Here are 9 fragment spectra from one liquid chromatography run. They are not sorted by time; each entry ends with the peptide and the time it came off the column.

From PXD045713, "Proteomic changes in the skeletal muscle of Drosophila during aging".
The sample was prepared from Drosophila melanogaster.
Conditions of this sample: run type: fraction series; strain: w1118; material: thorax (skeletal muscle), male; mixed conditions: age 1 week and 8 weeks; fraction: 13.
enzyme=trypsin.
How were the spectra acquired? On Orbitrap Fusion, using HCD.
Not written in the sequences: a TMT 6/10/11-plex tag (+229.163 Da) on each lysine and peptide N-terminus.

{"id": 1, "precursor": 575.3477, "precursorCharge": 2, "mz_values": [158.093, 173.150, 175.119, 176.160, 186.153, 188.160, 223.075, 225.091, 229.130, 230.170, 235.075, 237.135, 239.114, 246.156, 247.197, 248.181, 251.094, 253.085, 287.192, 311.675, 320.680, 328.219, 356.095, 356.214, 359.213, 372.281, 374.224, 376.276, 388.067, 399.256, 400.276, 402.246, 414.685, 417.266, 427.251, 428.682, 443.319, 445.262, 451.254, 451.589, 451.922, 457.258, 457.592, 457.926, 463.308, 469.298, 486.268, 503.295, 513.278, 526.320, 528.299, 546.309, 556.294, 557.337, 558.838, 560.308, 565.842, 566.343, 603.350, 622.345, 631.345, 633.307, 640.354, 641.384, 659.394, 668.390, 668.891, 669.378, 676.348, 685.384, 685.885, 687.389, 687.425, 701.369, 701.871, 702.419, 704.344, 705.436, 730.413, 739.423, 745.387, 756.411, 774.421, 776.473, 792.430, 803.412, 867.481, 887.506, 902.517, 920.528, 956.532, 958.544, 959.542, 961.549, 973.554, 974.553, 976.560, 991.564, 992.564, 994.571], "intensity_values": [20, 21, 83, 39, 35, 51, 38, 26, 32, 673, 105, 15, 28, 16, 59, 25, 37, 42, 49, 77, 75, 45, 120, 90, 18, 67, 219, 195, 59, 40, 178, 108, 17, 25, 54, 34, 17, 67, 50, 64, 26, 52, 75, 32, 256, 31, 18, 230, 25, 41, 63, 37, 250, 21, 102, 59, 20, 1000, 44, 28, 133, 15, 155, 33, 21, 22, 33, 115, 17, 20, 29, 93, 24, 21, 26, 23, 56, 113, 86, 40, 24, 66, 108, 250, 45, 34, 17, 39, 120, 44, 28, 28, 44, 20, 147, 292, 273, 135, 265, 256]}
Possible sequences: {"GSATLDK": "98%"}
Peak annotations: 230.17 [intact tag] | 287.19 [b1+] | 356.21 [b2-H2O+] | 374.22 [b2+] | 376.28 [y1+] | 417.27 [a3+] | 427.25 [b3-H2O+] | 445.26 [b3+] | 528.30 [b4-H2O+] | 546.31 [b4+] | 566.34 [p-H2O++] | 641.38 [b5-H2O+] | 659.39 [b5+] | 687.43 [y4-H2O+] | 705.44 [y4+] | 756.41 [b6-H2O+] | 774.42 [b6+] | 776.47 [y5+]
RT (min): 34.1

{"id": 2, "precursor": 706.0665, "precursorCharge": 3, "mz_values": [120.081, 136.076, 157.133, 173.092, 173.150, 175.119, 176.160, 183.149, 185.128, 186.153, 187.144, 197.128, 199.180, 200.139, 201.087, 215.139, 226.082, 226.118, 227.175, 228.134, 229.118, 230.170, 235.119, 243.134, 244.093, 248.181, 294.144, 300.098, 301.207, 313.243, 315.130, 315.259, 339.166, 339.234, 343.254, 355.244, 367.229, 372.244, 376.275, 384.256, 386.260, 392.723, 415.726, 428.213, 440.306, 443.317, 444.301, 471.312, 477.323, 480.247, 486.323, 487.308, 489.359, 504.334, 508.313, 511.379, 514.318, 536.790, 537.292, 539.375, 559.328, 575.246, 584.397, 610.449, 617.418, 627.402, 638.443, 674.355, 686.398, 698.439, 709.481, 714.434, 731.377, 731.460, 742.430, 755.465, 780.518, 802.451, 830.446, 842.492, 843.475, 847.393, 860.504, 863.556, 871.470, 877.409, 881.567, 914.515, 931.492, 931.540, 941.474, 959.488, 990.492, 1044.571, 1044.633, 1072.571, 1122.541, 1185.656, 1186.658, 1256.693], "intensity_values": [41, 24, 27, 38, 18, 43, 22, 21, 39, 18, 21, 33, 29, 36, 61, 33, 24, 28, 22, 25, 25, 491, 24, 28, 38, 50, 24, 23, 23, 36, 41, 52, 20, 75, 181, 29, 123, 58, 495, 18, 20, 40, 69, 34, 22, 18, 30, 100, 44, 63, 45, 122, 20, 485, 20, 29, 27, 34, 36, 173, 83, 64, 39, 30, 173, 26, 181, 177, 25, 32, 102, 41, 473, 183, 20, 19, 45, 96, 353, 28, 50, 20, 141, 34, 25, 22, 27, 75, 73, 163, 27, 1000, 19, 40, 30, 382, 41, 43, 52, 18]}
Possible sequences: {"LTDDGVELIAENLQK": "99%"}
Peak annotations: 157.13 [internal IA-CO] | 173.09 [internal AE-CO] | 185.13 [internal IA] | 199.18 [internal LI-CO] | 200.14 [internal NL-CO] | 201.09 [internal AE] | 215.14 [internal EL-CO] | 226.08 [internal EN-H2O] | 227.18 [internal LI] | 228.13 [internal NL] | 229.12 [internal VE] | 230.17 [intact tag] | 243.13 [internal EL] | 244.09 [internal EN] | 315.13 [internal AEN] | 315.26 [a1+] | 343.25 [b1+] | 376.28 [y1+] | 428.21 [internal IAEN] | 444.30 [b2+] | 486.32 [y2-H2O+] | 487.31 [y2-NH3+] | 504.33 [y2+] | 559.33 [b3+] | 617.42 [y3+] | 674.36 [b4+] | 714.43 [y4-NH3+] | 731.38 [b5+] | 731.46 [y4+] | 802.45 [a6+] | 830.45 [b6+] | 842.49 [y5-H2O+] | 843.48 [y5-NH3+] | 860.50 [y5+] | 914.52 [y6-NH3+] | 931.49 [a7+] | 931.54 [y6+] | 941.47 [b7-H2O+] | 959.49 [b7+] | 1044.57 [a8+] | 1044.63 [y7+] | 1072.57 [b8+] | 1185.66 [b9+] | 1186.66 [b9+ isotope] | 1256.69 [b10+]
RT (min): 112.2

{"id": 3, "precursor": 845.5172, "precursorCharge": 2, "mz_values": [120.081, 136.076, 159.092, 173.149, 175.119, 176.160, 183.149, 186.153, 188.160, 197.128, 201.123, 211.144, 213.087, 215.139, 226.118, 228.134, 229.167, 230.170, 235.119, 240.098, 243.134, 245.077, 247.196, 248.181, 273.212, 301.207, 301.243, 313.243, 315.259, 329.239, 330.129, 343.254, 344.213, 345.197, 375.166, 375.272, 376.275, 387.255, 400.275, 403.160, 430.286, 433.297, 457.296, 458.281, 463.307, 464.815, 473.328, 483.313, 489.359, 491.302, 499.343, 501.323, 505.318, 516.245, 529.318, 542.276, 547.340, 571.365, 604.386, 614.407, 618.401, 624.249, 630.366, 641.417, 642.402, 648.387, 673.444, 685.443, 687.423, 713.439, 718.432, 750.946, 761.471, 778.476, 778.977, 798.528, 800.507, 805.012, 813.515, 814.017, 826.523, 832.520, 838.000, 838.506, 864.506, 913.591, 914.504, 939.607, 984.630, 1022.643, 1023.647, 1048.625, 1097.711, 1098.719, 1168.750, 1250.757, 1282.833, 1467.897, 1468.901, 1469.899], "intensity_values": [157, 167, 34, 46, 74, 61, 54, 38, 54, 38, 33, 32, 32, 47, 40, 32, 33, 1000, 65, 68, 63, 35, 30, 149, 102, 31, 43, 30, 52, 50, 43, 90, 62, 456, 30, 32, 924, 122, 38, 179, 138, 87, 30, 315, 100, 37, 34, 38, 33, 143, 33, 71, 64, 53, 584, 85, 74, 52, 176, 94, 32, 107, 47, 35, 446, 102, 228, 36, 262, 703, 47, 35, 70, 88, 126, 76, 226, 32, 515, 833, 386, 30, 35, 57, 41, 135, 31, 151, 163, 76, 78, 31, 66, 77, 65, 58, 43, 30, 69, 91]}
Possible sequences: {"DLALAILM[Oxidation]LDK": "99%"}
Peak annotations: 230.17 [intact tag] | 345.20 [b1+] | 376.28 [y1+] | 430.29 [a2+] | 458.28 [b2+] | 491.30 [y2+] | 501.32 [a3+] | 529.32 [b3+] | 604.39 [y3+] | 614.41 [a4+] | 642.40 [b4+] | 685.44 [a5+] | 687.42 [y4-CH4SO+] | 713.44 [b5+] | 798.53 [a6+] | 800.51 [y5-CH4SO+] | 813.52 [p-CH4SO++] | 814.02 [p-CH4SO++ isotope] | 826.52 [b6+] | 864.51 [y5+] | 913.59 [y6-CH4SO+] | 939.61 [b7+] | 984.63 [y7-CH4SO+] | 1022.64 [b8-CH4SO+] | 1023.65 [b8-CH4SO+ isotope] | 1048.63 [y7+] | 1097.71 [y8-CH4SO+] | 1098.72 [y8-CH4SO+ isotope] | 1168.75 [y9-CH4SO+] | 1250.76 [b10-CH4SO+]
RT (min): 137.3

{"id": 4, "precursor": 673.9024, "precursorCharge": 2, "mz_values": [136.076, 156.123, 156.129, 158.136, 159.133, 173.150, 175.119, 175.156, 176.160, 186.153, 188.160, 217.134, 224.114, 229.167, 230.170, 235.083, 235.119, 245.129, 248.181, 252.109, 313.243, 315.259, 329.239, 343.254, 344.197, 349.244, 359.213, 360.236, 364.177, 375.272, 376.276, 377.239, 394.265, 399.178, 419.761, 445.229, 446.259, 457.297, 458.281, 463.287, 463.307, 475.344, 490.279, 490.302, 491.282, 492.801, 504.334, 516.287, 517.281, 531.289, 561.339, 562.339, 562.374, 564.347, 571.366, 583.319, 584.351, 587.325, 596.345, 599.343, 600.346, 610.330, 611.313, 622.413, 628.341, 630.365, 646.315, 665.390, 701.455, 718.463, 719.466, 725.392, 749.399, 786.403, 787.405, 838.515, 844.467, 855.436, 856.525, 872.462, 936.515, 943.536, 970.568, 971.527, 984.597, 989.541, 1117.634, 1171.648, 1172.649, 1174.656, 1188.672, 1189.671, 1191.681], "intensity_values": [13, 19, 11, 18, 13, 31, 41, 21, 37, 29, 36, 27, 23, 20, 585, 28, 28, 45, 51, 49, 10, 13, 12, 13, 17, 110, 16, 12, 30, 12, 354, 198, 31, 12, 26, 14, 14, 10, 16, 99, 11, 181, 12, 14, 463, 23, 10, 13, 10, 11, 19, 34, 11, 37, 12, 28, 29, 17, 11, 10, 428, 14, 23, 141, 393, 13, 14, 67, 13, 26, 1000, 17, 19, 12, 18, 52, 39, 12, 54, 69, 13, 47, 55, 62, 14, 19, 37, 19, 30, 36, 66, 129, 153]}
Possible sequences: {"FNHPFVK": "99%"}
Peak annotations: 217.13 [internal PF-CO] | 224.11 [internal NH-CO] | 230.17 [intact tag] | 235.12 [internal HP] | 245.13 [internal PF] | 252.11 [internal NH] | 344.20 [internal PFV] | 349.24 [a1+] | 360.24 [y4++] | 376.28 [y1+] | 377.24 [b1+] | 463.29 [a2+] | 475.34 [y2+] | 491.28 [b2+] | 600.35 [a3+] | 610.33 [b3-H2O+] | 611.31 [b3-NH3+] | 622.41 [y3+] | 628.34 [b3+] | 665.39 [p-NH3++] | 701.46 [y4-H2O+] | 719.47 [y4+] | 725.39 [b4+] | 844.47 [a5+] | 855.44 [b5-NH3+] | 856.53 [y5+] | 872.46 [b5+] | 943.54 [a6+] | 970.57 [y6+] | 971.53 [b6+]
RT (min): 48.8

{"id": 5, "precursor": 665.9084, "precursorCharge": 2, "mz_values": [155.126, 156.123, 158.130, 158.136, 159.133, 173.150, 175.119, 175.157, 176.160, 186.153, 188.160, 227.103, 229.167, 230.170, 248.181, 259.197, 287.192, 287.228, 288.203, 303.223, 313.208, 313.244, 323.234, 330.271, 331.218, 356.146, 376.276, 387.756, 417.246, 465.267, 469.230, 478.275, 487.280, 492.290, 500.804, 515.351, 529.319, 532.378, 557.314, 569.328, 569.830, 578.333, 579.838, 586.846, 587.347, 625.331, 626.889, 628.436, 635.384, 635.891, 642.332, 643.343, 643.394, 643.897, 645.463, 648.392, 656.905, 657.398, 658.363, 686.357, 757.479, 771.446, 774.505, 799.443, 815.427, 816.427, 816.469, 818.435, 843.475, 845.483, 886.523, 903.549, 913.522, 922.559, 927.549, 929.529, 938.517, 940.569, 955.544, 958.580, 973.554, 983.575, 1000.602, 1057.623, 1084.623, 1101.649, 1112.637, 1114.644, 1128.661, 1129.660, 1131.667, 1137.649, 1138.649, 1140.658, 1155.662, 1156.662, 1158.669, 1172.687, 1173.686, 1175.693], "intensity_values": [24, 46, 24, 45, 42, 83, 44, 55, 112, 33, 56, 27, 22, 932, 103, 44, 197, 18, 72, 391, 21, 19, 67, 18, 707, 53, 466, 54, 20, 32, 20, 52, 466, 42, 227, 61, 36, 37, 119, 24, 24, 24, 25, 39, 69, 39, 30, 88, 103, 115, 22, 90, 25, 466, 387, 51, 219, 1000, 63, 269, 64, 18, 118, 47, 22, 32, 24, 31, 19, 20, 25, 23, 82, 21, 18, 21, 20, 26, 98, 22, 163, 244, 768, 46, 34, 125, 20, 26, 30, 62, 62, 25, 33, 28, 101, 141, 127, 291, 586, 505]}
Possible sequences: {"TPEEIRK": "99%"}
Peak annotations: 227.10 [internal PE] | 230.17 [intact tag] | 303.22 [a1+] | 331.22 [b1+] | 356.15 [internal PEE] | 376.28 [y1+] | 387.76 [y4++] | 469.23 [internal PEEI] | 478.28 [b6++] | 492.29 [y6-NH3++] | 500.80 [y6++] | 515.35 [y2-NH3+] | 529.32 [a3+] | 532.38 [y2+] | 557.31 [b3+] | 625.33 [internal PEEIR] | 628.44 [y3-NH3+] | 645.46 [y3+] | 656.91 [p-H2O++] | 657.40 [p-NH3++] | 658.36 [a4+] | 686.36 [b4+] | 757.48 [y4-NH3+] | 771.45 [a5+] | 774.51 [y4+] | 799.44 [b5+] | 886.52 [y5-NH3+] | 903.55 [y5+] | 927.55 [a6+] | 938.52 [b6-NH3+] | 955.54 [b6+] | 983.58 [y6-NH3+] | 1000.60 [y6+]
RT (min): 30.7

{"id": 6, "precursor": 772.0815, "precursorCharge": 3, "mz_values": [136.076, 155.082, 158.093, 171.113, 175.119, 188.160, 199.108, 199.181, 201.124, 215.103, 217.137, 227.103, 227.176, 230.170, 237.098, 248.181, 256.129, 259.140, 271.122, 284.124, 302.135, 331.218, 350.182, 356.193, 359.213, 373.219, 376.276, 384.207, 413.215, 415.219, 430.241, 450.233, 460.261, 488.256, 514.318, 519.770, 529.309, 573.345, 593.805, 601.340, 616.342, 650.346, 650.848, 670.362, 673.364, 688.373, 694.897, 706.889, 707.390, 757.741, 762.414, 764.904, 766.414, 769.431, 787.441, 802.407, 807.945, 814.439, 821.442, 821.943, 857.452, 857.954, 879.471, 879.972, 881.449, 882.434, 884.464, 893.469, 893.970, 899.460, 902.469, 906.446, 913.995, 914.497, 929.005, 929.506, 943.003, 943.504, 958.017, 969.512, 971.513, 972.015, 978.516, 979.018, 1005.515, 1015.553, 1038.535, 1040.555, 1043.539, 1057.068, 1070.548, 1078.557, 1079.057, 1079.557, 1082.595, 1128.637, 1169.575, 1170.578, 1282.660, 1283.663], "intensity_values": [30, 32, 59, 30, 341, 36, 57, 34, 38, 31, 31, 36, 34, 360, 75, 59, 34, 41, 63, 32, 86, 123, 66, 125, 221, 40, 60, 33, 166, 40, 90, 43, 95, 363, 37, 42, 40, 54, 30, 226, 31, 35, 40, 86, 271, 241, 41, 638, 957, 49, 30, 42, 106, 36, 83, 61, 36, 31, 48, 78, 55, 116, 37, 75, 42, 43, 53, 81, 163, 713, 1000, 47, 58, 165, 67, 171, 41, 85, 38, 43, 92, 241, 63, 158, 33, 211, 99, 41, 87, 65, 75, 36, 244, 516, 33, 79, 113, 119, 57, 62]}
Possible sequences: {"EEISVDILMRPEGSVGPTR": "99%"}
Peak annotations: 155.08 [internal GP] | 158.09 [y1-NH3+] | 171.11 [internal PT-CO] | 175.12 [y1+] | 199.11 [internal PT] | 199.18 [internal IL-CO] | 201.12 [internal IS] | 215.10 [internal VD] | 227.10 [internal PE] | 227.18 [internal IL] | 230.17 [intact tag] | 256.13 [internal GPT] | 259.14 [y2-NH3+] | 284.12 [internal PEG] | 302.14 [internal SVD] | 331.22 [a1+] | 356.19 [y3-NH3+] | 359.21 [b1+] | 373.22 [y3+] | 413.22 [y4-NH3+] | 415.22 [internal ISVD] | 430.24 [y4+] | 450.23 [y9++] | 460.26 [a2+] | 488.26 [b2+] | 514.32 [internal ILMR] | 519.77 [y10-NH3++] | 529.31 [y5+] | 573.35 [a3+] | 593.81 [y11++] | 601.34 [b3+] | 616.34 [y6+] | 650.35 [y12++] | 650.85 [y12++ isotope] | 670.36 [b4-H2O+] | 673.36 [y7+] | 688.37 [b4+] | 706.89 [y13++] | 707.39 [y13++ isotope] | 766.41 [p-NH3+++] | 769.43 [b5-H2O+] | 787.44 [b5+] | 802.41 [y8+] | 821.44 [b12++] | 821.94 [b12++ isotope] | 857.45 [y16++] | 881.45 [y9-H2O+] | 882.43 [y9-NH3+] | 884.46 [b6-H2O+] | 893.47 [b14++] | 893.97 [b14++ isotope] | 899.46 [y9+] | 902.47 [b6+] | 914.00 [y17++] | 943.00 [b15++] | 943.50 [b15++ isotope] | 969.51 [y18-H2O++] | 971.51 [b16++] | 978.52 [y18++] | 1015.55 [b7+] | 1038.54 [y10-NH3+] | 1128.64 [b8+] | 1169.58 [y11-NH3+] | 1170.58 [y11-NH3+ isotope] | 1282.66 [y12-NH3+] | 1283.66 [y12-NH3+ isotope]
RT (min): 86.4

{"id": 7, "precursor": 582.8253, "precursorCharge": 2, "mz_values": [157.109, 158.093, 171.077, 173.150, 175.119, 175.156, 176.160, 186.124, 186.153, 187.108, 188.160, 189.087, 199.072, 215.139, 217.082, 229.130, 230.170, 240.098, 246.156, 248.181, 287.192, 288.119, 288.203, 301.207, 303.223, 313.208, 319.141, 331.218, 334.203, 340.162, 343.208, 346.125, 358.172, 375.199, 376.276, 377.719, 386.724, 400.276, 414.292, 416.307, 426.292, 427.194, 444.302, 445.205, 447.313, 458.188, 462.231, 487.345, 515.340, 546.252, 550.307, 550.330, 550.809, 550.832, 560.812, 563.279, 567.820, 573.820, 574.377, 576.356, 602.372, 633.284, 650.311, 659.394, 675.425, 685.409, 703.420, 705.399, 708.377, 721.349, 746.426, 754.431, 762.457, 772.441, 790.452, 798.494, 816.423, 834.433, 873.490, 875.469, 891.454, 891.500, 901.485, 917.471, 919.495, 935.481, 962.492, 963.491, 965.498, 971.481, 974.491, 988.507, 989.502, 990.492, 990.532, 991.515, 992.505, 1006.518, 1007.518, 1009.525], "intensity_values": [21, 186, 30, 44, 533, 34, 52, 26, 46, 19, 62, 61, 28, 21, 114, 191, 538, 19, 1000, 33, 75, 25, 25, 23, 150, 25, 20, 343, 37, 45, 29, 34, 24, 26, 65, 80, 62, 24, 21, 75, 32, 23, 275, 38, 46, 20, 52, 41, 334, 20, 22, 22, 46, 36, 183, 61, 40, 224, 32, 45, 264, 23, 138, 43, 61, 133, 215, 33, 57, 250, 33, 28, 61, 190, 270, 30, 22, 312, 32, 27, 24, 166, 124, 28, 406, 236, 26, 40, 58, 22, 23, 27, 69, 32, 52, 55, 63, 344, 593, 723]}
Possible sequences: {"TLASTSEAR": "99%"}
Peak annotations: 157.11 [y1-H2O+] | 158.09 [y1-NH3+] | 171.08 [internal ST-H2O] | 175.12 [y1+] | 189.09 [internal ST] | 199.07 [internal SE-H2O] | 217.08 [internal SE] | 229.13 [y2-NH3+] | 230.17 [intact tag] | 246.16 [y2+] | 288.12 [internal SEA] | 303.22 [a1+] | 331.22 [b1+] | 358.17 [y3-NH3+] | 375.20 [y3+] | 416.31 [a2+] | 426.29 [b2-H2O+] | 444.30 [b2+] | 445.21 [y4-NH3+] | 462.23 [y4+] | 487.35 [a3+] | 515.34 [b3+] | 546.25 [y5-NH3+] | 563.28 [y5+] | 573.82 [p-H2O++] | 574.38 [a4+] | 602.37 [b4+] | 633.28 [y6-NH3+] | 650.31 [y6+] | 675.43 [a5+] | 685.41 [b5-H2O+] | 703.42 [b5+] | 721.35 [y7+] | 762.46 [a6+] | 772.44 [b6-H2O+] | 790.45 [b6+] | 816.42 [y8-H2O+] | 834.43 [y8+] | 891.50 [a7+] | 901.49 [b7-H2O+] | 919.50 [b7+] | 990.53 [b8+]
RT (min): 29.3

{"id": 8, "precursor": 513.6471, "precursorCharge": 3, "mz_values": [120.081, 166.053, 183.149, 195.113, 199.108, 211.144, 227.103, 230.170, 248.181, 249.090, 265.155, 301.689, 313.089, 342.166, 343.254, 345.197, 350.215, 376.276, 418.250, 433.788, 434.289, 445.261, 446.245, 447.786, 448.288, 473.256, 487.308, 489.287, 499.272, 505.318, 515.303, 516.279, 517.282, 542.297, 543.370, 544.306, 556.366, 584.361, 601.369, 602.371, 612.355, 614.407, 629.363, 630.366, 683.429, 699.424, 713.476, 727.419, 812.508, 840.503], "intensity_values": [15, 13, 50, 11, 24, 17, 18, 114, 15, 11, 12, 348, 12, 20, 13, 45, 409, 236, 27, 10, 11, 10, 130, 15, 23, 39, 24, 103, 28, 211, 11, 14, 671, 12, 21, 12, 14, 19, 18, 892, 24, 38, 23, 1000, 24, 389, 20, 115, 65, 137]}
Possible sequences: {"DTAIPLPPEK": "99%"}
Peak annotations: 183.15 [internal IP-CO] | 195.11 [internal PP] | 199.11 [internal PE-CO] | 211.14 [internal IP] | 227.10 [internal PE] | 230.17 [intact tag] | 301.69 [y3++] | 345.20 [b1+] | 350.22 [y4++] | 376.28 [y1+] | 418.25 [a2+] | 446.25 [b2+] | 487.31 [y2-H2O+] | 489.29 [a3+] | 499.27 [b3-H2O+] | 505.32 [y2+] | 517.28 [b3+] | 584.36 [y3-H2O+] | 602.37 [y3+] | 612.36 [b4-H2O+] | 630.37 [b4+] | 699.42 [y4+] | 727.42 [b5+] | 812.51 [y5+] | 840.50 [b6+]
RT (min): 71.0

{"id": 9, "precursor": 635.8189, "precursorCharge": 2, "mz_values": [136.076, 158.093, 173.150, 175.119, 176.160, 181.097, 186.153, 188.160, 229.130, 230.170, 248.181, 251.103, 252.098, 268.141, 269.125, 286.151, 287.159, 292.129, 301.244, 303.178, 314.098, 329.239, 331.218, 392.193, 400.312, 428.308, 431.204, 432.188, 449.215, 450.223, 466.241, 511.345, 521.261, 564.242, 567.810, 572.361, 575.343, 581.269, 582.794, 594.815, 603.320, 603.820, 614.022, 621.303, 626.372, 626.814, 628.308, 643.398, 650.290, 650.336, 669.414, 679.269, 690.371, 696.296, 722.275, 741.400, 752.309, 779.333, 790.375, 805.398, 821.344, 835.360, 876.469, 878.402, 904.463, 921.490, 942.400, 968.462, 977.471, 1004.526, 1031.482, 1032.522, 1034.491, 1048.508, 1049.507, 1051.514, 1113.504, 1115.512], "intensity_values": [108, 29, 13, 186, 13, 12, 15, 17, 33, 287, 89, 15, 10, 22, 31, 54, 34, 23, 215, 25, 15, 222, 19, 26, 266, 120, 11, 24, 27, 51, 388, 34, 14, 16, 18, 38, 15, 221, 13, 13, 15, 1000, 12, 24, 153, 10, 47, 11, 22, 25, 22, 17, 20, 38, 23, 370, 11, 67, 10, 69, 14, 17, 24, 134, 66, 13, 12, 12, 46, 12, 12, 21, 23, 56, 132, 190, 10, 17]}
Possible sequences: {"VVM[Oxidation]DDYQR": "99%"}
Peak annotations: 136.08 [immonium Y] | 158.09 [y1-NH3+] | 175.12 [y1+] | 230.17 [intact tag] | 286.15 [y2-NH3+] | 301.24 [a1+] | 303.18 [y2+] | 329.24 [b1+] | 400.31 [a2+] | 428.31 [b2+] | 449.22 [y3-NH3+] | 466.24 [y3+] | 511.35 [b3-CH4SO+] | 564.24 [y4-NH3+] | 575.34 [b3+] | 581.27 [y4+] | 603.82 [p-CH4SO++] | 626.37 [b4-CH4SO+] | 626.81 [p-H2O++] | 679.27 [y5-NH3+] | 690.37 [b4+] | 696.30 [y5+] | 741.40 [b5-CH4SO+] | 779.33 [y6-CH4SO+] | 805.40 [b5+] | 878.40 [y7-CH4SO+] | 904.46 [b6-CH4SO+] | 942.40 [y7+] | 968.46 [b6+] | 1032.52 [b7-CH4SO+]
RT (min): 30.8